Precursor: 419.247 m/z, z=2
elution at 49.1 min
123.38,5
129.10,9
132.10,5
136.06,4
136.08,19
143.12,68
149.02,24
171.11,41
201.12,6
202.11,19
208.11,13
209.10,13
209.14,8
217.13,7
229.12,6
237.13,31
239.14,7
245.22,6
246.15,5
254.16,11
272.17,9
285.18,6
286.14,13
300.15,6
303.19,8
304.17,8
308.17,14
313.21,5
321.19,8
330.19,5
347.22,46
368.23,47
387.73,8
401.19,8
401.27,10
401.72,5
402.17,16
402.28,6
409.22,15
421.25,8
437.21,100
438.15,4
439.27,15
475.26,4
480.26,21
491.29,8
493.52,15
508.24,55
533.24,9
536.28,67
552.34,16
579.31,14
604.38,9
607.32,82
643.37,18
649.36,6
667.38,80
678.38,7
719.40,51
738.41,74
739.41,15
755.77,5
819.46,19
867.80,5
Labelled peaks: 132.10 is y1; 143.12 is a2; 171.11 is b2; 286.14 is b3; 300.15 is internal ADL; 308.17 is internal AHV; 368.23 is y3; 421.25 is y4-H2O; 437.21 is internal DLAH; 439.27 is y4; 607.32 is b6; 667.38 is y6; 738.41 is y7
Top hit: VADLAHVL
Estimated probability: 0.99
Next best: none found
PTMs: none
Formula: C38H64N10O11
Calculated mass: 836.4756 Da
Share of listed intensity explained: 44%
Backbone bonds with an ion: 7 of 7
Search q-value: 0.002
Protein: Putative P2Y purinoceptor 10 (P2RY10, O00398)

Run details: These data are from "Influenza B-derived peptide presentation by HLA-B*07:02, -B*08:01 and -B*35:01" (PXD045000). Origin (species): Homo sapiens. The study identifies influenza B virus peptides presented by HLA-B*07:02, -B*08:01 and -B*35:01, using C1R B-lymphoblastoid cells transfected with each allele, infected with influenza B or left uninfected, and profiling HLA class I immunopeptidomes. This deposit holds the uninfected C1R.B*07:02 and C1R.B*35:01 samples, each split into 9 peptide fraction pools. The peptides went into the measurement without being digested by a protease. Acquired on Q Exactive.